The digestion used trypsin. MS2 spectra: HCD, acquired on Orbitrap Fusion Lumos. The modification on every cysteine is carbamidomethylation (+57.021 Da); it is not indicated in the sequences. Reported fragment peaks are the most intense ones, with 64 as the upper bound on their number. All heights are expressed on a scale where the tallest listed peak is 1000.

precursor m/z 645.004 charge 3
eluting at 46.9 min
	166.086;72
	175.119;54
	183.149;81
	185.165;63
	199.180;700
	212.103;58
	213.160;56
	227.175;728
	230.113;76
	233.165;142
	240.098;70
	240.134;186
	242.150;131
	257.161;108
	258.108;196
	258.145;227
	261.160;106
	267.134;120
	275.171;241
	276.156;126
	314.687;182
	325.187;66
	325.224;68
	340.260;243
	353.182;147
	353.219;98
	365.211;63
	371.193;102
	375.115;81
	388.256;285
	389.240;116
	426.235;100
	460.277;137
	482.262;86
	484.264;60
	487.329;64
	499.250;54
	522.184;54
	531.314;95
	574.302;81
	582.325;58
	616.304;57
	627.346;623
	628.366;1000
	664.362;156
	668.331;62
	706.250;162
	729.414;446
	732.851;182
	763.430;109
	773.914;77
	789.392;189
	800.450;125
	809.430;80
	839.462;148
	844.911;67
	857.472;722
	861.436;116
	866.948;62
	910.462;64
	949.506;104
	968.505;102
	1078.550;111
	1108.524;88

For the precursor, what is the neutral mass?
The m/z less the proton mass (1.00728), all multiplied by 3, is 1931.990 Da.

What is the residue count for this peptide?
19 residues.

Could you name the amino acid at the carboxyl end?
K, that is, lysine.

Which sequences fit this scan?
LLLFSDGN[Deamidated]SQGATPAAIEK (probable, 90%)

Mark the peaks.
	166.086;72 ?
	175.119;54 ?
	183.149;81 ?
	185.165;63 ?
	199.180;700 a_2
	212.103;58 internal-GAT-H2O
	213.160;56 ?
	227.175;728 b_2
	230.113;76 internal-GAT
	233.165;142 internal-LF-CO
	240.098;70 ?
	240.134;186 internal-PAA
	242.150;131 ?
	257.161;108 ?
	258.108;196 ?
	258.145;227 y_2-H2O
	261.160;106 internal-LF
	267.134;120 ?
	275.171;241 ?
	276.156;126 y_2
	314.687;182 y_6 2+
	325.187;66 ?
	325.224;68 ?
	340.260;243 b_3
	353.182;147 ?
	353.219;98 internal-PAAI
	365.211;63 y_7 2+
	371.193;102 ?
	375.115;81 internal-SDGN[Deamidated]
	388.256;285 ?
	389.240;116 y_3
	426.235;100 ?
	460.277;137 y_4
	482.262;86 internal-PAAIE
	484.264;60 y_10-H2O 2+
	487.329;64 b_4
	499.250;54 ?
	522.184;54 ?
	531.314;95 y_5
	574.302;81 ?
	582.325;58 ?
	616.304;57 ?
	627.346;623 ?
	628.366;1000 y_6
	664.362;156 ?
	668.331;62 ?
	706.250;162 ?
	729.414;446 y_7
	732.851;182 ?
	763.430;109 ?
	773.914;77 ?
	789.392;189 ?
	800.450;125 y_8
	809.430;80 ?
	839.462;148 y_9-H2O
	844.911;67 y_17-H2O 2+
	857.472;722 y_9
	861.436;116 b_8
	866.948;62 ?
	910.462;64 y_18 2+
	949.506;104 ?
	968.505;102 y_10-NH3
	1078.550;111 ?
	1108.524;88 ?

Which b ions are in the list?
b2, b3, b4 and b8.